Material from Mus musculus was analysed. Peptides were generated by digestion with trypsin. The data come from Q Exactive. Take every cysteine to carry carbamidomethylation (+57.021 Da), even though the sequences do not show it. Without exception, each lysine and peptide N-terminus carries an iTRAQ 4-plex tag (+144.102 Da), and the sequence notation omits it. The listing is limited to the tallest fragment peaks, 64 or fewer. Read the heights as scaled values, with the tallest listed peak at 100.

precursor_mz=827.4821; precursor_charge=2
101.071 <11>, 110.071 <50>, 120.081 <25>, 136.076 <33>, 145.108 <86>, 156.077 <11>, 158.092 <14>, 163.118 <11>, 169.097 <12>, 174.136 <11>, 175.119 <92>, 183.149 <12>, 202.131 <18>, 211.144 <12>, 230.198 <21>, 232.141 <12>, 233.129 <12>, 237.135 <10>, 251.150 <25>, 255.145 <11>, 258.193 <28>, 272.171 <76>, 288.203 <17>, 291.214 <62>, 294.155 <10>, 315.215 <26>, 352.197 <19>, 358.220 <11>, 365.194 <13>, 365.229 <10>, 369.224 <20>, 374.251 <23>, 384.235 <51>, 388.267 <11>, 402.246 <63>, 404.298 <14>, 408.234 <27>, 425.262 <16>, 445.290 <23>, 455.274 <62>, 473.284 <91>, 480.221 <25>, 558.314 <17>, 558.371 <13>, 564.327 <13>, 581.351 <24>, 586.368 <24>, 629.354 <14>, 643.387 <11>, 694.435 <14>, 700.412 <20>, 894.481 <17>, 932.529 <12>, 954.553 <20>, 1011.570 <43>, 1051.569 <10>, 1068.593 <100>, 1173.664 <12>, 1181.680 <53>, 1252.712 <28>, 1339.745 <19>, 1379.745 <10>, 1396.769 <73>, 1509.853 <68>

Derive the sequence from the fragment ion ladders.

Precursor (2+) at m/z 827.4821: neutral mass 1652.950 Da.

y ions: C-terminus first, starting mass water plus a proton (19.018):
y1 175.119: +156.101 = R
y2 288.203: +113.084 = L/I
y3 425.262: +137.059 = H
y ion 581.351: +156.089 = a gap that fits R, or G + V (order open)
y ion 694.435: +113.084 = L/I
y ion 954.553: +260.118 = a gap that fits L/I + M(+15.99), or P + Y (order open)
y ion 1011.570: +57.017 = G
y ion 1068.593: +57.023 = G
y ion 1181.680: +113.087 = L/I
y ion 1252.712: +71.032 = A
y ion 1339.745: +87.033 = S
y ion 1396.769: +57.024 = G
From the last y ion to the intact peptide (MH+): 257.19 = L/I with the terminal +144.10

The b-ion series, read from the N-terminus, with a start of 1.007 (one proton):
b1 258.193: +257.186 = L/I with the terminal +144.10
b2 315.215: +57.022 = G
b3 402.246: +87.031 = S
b4 473.284: +71.038 = A
b5 586.368: +113.084 = L/I
b6 643.387: +57.019 = G
b7 700.412: +57.025 = G

Together the steps give LGSALGG<gap 260.118>L<gap 156.089>HLR, with each open stretch written as its mass. L stands for leucine or isoleucine, which have the same mass.

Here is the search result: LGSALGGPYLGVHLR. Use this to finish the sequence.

260.118 = PY (calculated 260.116)
156.089 = GV (calculated 156.090)
Total: 1652.948 Da calculated, 1652.950 Da from the precursor.

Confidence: 99%
Annotated peaks: Imm-H (110.071); Imm-Y (136.076); cleaved tag (145.108); y1-NH3 (158.092); y1 (175.119); a1 (230.198); int(VH) (237.135); int(HL) (251.150); b1 (258.193); y2 (288.203); int(GVH) (294.155); b2 (315.215); a3 (374.251); b3-H2O (384.235); b3 (402.246); y3-NH3 (408.234); y3 (425.262); a4 (445.290); b4-H2O (455.274); b4 (473.284); a5 (558.371); y5-NH3 (564.327); y5 (581.351); b5 (586.368); b6 (643.387); y6 (694.435); b7 (700.412); y8 (954.553); y9 (1011.570); y10-NH3 (1051.569); y10 (1068.593); y11 (1181.680); y12 (1252.712); y13 (1339.745); y14-NH3 (1379.745); y14 (1396.769)